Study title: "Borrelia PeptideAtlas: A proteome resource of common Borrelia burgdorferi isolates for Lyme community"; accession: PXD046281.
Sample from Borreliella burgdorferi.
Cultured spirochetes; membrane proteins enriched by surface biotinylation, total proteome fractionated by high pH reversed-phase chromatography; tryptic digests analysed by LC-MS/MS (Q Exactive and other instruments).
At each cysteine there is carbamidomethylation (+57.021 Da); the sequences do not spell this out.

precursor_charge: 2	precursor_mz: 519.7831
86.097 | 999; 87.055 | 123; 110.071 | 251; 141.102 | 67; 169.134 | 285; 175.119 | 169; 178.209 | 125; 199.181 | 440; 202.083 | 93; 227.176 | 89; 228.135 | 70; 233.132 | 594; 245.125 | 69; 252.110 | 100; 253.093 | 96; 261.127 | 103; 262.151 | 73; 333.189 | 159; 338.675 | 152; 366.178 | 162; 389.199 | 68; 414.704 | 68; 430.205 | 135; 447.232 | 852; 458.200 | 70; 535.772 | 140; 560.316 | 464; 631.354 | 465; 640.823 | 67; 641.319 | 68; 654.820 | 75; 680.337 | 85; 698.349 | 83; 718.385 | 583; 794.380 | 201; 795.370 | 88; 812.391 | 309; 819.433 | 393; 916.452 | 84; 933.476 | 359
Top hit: unknown
Measured neutral mass: 1037.552 Da